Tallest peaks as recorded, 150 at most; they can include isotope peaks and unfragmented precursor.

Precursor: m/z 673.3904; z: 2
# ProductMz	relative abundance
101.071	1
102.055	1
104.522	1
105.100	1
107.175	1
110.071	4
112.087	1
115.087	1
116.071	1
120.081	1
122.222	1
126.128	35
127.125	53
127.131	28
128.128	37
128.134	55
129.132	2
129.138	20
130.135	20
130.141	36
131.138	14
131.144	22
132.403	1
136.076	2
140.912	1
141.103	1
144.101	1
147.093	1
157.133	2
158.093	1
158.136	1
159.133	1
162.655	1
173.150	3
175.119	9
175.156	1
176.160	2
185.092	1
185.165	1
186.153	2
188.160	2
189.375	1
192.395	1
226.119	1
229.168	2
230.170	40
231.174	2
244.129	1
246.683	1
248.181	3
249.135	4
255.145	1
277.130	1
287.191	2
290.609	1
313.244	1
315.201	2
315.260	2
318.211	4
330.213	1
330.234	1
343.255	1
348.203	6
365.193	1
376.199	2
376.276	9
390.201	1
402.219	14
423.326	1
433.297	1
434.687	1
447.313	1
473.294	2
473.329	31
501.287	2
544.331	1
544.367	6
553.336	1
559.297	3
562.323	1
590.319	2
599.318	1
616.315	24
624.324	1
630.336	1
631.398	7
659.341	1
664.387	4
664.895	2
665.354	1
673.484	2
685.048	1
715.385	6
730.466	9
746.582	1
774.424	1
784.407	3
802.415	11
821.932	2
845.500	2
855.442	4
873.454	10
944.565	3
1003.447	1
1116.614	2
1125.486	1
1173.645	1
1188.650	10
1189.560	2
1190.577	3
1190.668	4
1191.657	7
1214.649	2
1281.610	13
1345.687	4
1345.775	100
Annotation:
376.276: y1
473.329: y2
544.367: y3
631.398: y4
730.466: y5
845.500: y6
944.565: y7
287.191: b1
402.219: b2
501.287: b3
616.315: b4
715.385: b5
802.415: b6
873.454: b7
784.407: b6-H2O
855.442: b7-H2O
473.294: a3
774.424: a6
664.387: p-H2O 2+
1345.775: p
230.170: whole tag
126.128: tag reporter
127.125: tag reporter
127.131: tag reporter
128.128: tag reporter
128.134: tag reporter
129.132: tag reporter
129.138: tag reporter
130.135: tag reporter
130.141: tag reporter
131.138: tag reporter
131.144: tag reporter
231.174: whole tag M+1
664.895: p-H2O 2+ M+1
Best hit: [TMT6plex]-GDVDVSAPK[TMT6plex] [99%]
Chemical formula: C53[13C]8H102N12[15N]2O19
Calculated monoisotopic mass: 1344.7655 Da
Precursor error: +0.6 ppm
Matched intensity: 80%
Cleavages seen: 8 of 8
Source protein: Neuroblast differentiation-associated protein AHNAK (AHNAK, Q09666)
Location: 2328-2336
Species: Homo sapiens
Neutral mass: 1344.766 Da
Order not shown by the fragments: none

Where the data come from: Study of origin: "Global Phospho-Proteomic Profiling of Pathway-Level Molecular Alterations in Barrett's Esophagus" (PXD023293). The analysed material came from Homo sapiens. Sample details: material: esophageal biopsy; multiplexed: Barrett's esophagus, paired adjacent normal and non-Barrett's control biopsies. Digestion was done with trypsin. Data acquired on Q Exactive HF-X. Where isotope peaks gave a fragment's charge, it was converted to its singly charged m/z.